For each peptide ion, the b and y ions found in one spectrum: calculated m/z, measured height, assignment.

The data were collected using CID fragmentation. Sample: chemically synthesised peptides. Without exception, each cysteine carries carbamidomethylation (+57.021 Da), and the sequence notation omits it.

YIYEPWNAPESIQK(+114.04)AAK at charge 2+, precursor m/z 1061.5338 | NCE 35
<peaks>
440.218,4.0 <b3>;
531.325,5.0 <y4>;
543.301,1.0 <y9++>;
569.261,8.0 <b4>;
659.383,6.0 <y5>;
666.313,1.0 <b5>;
728.881,3.0 <y12++>;
772.468,3.0 <y6>;
777.407,55.0 <y13++>;
841.928,5.0 <y14++>;
852.393,4.0 <b6>;
859.500,10.0 <y7>;
923.460,30.0 <y15++>;
966.436,7.0 <b7>;
980.002,2.0 <y16++>;
988.542,4.0 <y8>;
1037.473,18.0 <b8>;
1085.595,100.0 <y9>;
1156.632,36.0 <y10>;
1263.568,2.0 <b10>;
1270.675,22.0 <y11>;
1456.754,4.0 <y12>;
1463.684,2.0 <b12>;
1553.807,55.0 <y13>;
1682.850,2.0 <y14>;
1833.881,2.0 <b14>;
1845.913,1.0 <y15>
</peaks>

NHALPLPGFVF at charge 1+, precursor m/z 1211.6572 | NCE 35
<peaks>
436.230,19.0 <b4>;
469.245,3.0 <y4>;
533.283,6.0 <b5>;
566.297,90.0 <y5>;
646.367,53.0 <b6>;
679.381,3.0 <y6>;
743.420,2.0 <b7>;
776.434,100.0 <y7>;
800.441,4.0 <b8>;
889.518,40.0 <y8>;
947.510,30.0 <b9>;
960.555,9.0 <y9>;
1046.578,95.0 <b10>;
1097.614,13.0 <y10>
</peaks>

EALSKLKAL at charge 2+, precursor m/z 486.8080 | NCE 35
<peaks>
201.087,27.9 <b2>;
203.139,52.4 <y2>;
286.710,3.3 <y5++>;
314.171,9.8 <b3>;
321.695,8.2 <b6++>;
330.226,18.0 <y6++>;
331.234,32.8 <y3>;
385.742,4.9 <b7++>;
386.768,88.5 <y7++>;
401.203,4.9 <b4>;
421.261,91.8 <b8++>;
422.287,52.4 <y8++>;
444.318,41.0 <y4>;
529.298,9.8 <b5>;
572.413,42.6 <y5>;
642.382,27.9 <b6>;
659.445,100.0 <y6>;
770.477,37.7 <b7>;
772.529,45.9 <y7>;
841.514,13.1 <b8>
</peaks>

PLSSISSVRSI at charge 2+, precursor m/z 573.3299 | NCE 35
<peaks>
211.144,16.0 <b2>;
298.176,12.0 <b3>;
375.235,12.0 <y3>;
385.208,8.0 <b4>;
464.267,20.0 <b9++>;
474.303,8.0 <y4>;
498.292,20.0 <b5>;
507.783,12.0 <b10++>;
561.336,16.0 <y5>;
648.367,100.0 <y6>;
761.452,20.0 <y7>;
848.484,24.0 <y8>;
927.526,8.0 <b9>;
935.516,92.0 <y9>;
1048.600,8.0 <y10>
</peaks>

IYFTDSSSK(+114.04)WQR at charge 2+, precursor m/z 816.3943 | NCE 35
<peaks>
277.155,19.0 <b2>;
303.178,14.0 <y2>;
424.223,10.0 <b3>;
453.233,1.0 <y6++>;
489.257,56.0 <y3>;
496.749,4.0 <y7++>;
525.271,7.0 <b4>;
554.263,6.0 <y8++>;
604.786,11.0 <y9++>;
640.298,17.0 <b5>;
665.309,2.0 <b10++>;
678.321,100.0 <y10++>;
727.330,6.0 <b6>;
731.395,27.0 <y4>;
759.852,68.0 <y11++>;
818.427,2.0 <y5>;
901.394,3.0 <b8>;
905.459,45.0 <y6>;
992.491,65.0 <y7>;
1107.518,45.0 <y8>;
1143.532,19.0 <b9>;
1208.565,50.0 <y9>;
1329.611,12.0 <b10>;
1355.634,27.0 <y10>;
1457.670,15.0 <b11>
</peaks>

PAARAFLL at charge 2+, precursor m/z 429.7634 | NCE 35
<peaks>
132.102,9.0 <y1>;
169.097,8.0 <b2>;
240.134,1.0 <b3>;
245.186,14.0 <y2>;
307.674,24.0 <b6++>;
364.216,100.0 <b7++>;
396.235,7.0 <b4>;
467.272,5.0 <b5>;
614.341,40.0 <b6>;
619.393,3.0 <y5>;
690.430,30.0 <y6>;
727.425,55.0 <b7>;
761.467,17.0 <y7>
</peaks>

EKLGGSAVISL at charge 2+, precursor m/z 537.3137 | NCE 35
<peaks>
219.134,89.5 <y2>;
258.145,2.6 <b2>;
332.218,31.6 <y3>;
371.229,7.9 <b3>;
428.250,10.5 <b4>;
431.286,10.5 <y4>;
471.766,48.7 <b10++>;
472.792,2.6 <y10++>;
485.272,6.6 <b5>;
502.324,6.6 <y5>;
572.304,5.3 <b6>;
589.356,3.9 <y6>;
643.341,6.6 <b7>;
646.377,3.9 <y7>;
703.398,9.2 <y8>;
742.409,34.2 <b8>;
816.483,25.0 <y9>;
855.493,100.0 <b9>;
942.525,18.4 <b10>;
944.578,1.3 <y10>
</peaks>

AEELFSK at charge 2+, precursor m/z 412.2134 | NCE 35
<peaks>
147.113,1.0 <y1>;
201.087,35.0 <b2>;
234.145,6.0 <y2>;
330.130,7.0 <b3>;
376.695,2.0 <y6++>;
381.213,10.0 <y3>;
443.214,4.0 <b4>;
494.297,14.0 <y4>;
590.282,3.0 <b5>;
623.340,100.0 <y5>;
677.314,2.0 <b6>;
752.383,4.0 <y6>
</peaks>